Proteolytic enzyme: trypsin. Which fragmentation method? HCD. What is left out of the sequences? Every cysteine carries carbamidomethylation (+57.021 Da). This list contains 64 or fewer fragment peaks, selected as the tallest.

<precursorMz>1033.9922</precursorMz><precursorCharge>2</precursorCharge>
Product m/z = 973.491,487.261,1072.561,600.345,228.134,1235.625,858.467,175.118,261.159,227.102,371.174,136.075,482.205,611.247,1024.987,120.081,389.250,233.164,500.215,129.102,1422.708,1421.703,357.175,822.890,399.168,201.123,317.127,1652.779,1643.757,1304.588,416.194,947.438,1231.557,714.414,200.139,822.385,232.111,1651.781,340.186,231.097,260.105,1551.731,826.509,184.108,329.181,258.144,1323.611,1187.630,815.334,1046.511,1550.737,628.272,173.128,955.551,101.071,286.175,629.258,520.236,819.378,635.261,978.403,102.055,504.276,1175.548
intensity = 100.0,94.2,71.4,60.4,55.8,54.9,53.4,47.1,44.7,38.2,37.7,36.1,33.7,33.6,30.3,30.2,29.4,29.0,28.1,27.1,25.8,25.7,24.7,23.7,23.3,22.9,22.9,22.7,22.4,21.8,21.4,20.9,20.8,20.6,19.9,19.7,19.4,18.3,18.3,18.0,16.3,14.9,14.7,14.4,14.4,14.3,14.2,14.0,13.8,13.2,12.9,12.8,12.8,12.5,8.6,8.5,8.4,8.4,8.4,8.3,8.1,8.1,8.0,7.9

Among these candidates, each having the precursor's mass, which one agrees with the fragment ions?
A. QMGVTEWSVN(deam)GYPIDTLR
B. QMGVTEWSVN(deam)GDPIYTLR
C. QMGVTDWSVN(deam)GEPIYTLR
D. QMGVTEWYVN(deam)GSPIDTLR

D. How many b and y ions does each candidate match? 11 for A, 9 for B, 7 for C and 14 for D.

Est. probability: 99%
Matched peaks:
  175.12 y1
  389.25 y3
  504.28 y4
  714.41 y6
  858.47 y8
  973.49 y9
  1072.56 y10
  1235.63 y11
  1421.70 y12
  1550.74 y13
  1651.78 y14
  260.11 b2
  317.13 b3
  416.19 b4
  399.17 b4-17
  500.22 b5-17
  628.27 b6-18
  629.26 b6-17
  815.33 b7-17
  978.40 b8-17
  101.07 a1
  232.11 a2
  1024.99 parent-18^2+
  173.13 internal-VT-28
  201.12 internal-VT
  231.10 internal-TE
  258.14 internal-GVT
  102.06 Imm-E
  136.08 Imm-Y
  1422.71 y12 isotope
  1551.73 y13 isotope
  1652.78 y14 isotope